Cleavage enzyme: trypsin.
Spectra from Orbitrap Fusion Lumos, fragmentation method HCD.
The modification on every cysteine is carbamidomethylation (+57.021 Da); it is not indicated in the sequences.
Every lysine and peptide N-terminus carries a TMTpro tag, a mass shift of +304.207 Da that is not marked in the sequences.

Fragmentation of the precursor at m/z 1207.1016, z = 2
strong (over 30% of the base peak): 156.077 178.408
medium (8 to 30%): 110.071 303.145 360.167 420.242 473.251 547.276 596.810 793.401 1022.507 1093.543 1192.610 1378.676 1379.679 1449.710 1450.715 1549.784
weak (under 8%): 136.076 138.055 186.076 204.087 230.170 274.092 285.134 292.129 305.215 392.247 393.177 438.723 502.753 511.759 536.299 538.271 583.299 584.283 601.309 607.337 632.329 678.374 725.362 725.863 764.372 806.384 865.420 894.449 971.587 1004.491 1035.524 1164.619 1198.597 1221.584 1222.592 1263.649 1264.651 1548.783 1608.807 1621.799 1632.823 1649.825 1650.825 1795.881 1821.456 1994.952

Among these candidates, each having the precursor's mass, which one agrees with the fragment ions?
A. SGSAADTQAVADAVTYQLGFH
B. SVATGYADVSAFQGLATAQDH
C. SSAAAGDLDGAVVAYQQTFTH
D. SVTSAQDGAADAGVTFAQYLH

A
The b and y ion matches total 23 for A, 2 for B, 4 for C and 6 for D.

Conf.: 99%
Assigned peaks: immonium H 110.07, immonium Y 136.08, y1 156.08, y2-H2O 285.13, internal-YQ 292.13, y2 303.15, cleaved tag 305.22, y3 360.17, b1 392.25, internal-TYQ 393.18, y4 473.25, b3 536.30, y5-NH3 584.28, y5 601.31, b4 607.34, b5 678.37, y6 764.37, b6 793.40, y7 865.42, b7 894.45, b8-H2O 1004.49, b8 1022.51, y9 1035.52, b9 1093.54, a10 1164.62, b10 1192.61, precursor-NH3 2+ 1198.60, y11 1221.58, y11 iso1 1222.59, b11 1263.65, b11 iso1 1264.65, b12 1378.68, b12 iso1 1379.68, b13 1449.71, b13 iso1 1450.72, b14 1548.78, b14 iso1 1549.78, b15 1649.83, b15 iso1 1650.83, b16-NH3 1795.88